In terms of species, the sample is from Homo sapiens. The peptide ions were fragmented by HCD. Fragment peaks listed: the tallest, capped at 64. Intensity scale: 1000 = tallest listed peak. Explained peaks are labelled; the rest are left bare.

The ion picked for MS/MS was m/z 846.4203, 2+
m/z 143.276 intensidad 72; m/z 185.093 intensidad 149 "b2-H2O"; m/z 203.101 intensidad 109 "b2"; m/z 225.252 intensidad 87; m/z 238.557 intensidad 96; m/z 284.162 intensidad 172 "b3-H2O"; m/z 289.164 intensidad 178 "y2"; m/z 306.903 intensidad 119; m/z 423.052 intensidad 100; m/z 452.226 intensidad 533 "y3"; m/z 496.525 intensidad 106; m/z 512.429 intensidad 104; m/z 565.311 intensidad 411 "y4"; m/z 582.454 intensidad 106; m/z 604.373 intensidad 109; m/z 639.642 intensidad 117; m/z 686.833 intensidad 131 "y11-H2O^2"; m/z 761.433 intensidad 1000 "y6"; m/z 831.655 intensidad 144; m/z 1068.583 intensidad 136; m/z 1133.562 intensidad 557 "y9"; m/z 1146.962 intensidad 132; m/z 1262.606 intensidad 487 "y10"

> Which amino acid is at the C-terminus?
Arginine, i.e. R.

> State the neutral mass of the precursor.
The calculation (m/z − 1.00728) × 2 returns 1690.826 Da.

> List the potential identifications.
TTVQEENEPVIYNR
Confidence in the match: confident, 99%
Next best: none in contention

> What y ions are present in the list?
y2, y3, y4, y6, y9 and y10.